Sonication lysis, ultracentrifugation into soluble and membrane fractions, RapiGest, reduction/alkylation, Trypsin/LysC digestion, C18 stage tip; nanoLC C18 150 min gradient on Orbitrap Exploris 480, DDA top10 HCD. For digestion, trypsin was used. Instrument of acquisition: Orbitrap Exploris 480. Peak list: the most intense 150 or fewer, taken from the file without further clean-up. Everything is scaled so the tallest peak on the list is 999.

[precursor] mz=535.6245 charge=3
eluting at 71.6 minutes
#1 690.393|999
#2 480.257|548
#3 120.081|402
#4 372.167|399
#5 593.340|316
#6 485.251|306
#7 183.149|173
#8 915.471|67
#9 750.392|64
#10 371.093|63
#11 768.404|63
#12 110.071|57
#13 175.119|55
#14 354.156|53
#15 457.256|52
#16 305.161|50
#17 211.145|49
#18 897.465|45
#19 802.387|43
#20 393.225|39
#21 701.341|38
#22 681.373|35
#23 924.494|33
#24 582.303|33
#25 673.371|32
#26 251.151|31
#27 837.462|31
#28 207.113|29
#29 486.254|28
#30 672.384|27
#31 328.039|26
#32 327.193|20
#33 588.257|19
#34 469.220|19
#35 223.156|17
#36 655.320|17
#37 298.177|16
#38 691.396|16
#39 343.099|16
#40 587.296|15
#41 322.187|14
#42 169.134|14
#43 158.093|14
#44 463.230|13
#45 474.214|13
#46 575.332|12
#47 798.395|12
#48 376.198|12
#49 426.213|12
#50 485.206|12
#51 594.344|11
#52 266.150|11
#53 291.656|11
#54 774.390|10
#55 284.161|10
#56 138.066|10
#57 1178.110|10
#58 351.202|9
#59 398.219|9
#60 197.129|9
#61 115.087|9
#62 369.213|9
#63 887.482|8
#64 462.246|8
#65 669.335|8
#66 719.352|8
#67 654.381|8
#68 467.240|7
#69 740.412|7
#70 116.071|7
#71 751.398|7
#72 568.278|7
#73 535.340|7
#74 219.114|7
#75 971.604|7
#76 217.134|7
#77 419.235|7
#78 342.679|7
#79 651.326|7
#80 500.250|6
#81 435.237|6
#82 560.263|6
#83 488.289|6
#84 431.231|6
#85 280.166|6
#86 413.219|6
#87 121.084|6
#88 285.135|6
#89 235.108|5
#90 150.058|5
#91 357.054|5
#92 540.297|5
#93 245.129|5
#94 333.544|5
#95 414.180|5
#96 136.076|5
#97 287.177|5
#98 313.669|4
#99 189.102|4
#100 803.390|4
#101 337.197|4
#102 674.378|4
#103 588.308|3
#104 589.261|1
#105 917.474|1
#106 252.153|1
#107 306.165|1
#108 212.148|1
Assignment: SFHIPVSFPISAFR
Confidence in the match: confident
Molecular formula: C78H113N19O18
Precursor error: +0.4 ppm
Matched intensity: 89%
Cleavages seen: 12 of 13
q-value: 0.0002
Measured neutral mass: 1603.852 Da
Specificity: one end was not made by the enzyme
Stretches of unproven order: S1-F2
Labelled peaks:
- imm H, 110.071
- imm F, 120.081
- imm F isotope, 121.084
- y1-NH3, 158.093
- internal PV-CO, 169.134
- y1, 175.119
- internal IP-CO, 183.149
- internal PV, 197.129
- a2, 207.113
- internal IP, 211.145
- internal IP isotope, 212.148
- internal FP-CO, 217.134
- internal AF, 219.114
- internal HI-CO, 223.156
- b2, 235.108
- internal FP, 245.129
- internal HI, 251.151
- internal HI isotope, 252.153
- internal PVS-H2O, 266.150
- internal PIS-H2O, 280.166
- internal PVS, 284.161
- internal FH, 285.135
- b5++, 291.656
- internal PIS, 298.177
- y2-NH3, 305.161
- y2-NH3 isotope, 306.165
- y2, 322.187
- b3-H2O, 354.156
- internal PISA, 369.213
- b3, 372.167
- y3-NH3, 376.198
- y3, 393.225
- internal FHI, 398.219
- y7++, 419.235
- internal PVSF, 431.231
- a4, 457.256
- y4-H2O, 462.246
- y4-NH3, 463.230
- b4-H2O, 467.240
- y4, 480.257
- b4, 485.251
- b4 isotope, 486.254
- y5-H2O, 575.332
- b5, 582.303
- y5, 593.340
- y5 isotope, 594.344
- y6-H2O, 672.384
- y6-NH3, 673.371
- y6-NH3 isotope, 674.378
- b6, 681.373
- y6, 690.393
- y6 isotope, 691.396
- a7, 740.412
- b7-H2O, 750.392
- b7-H2O isotope, 751.398
- b7, 768.404
- y7, 837.462
- a8, 887.482
- b8-H2O, 897.465
- b8, 915.471
- y8, 924.494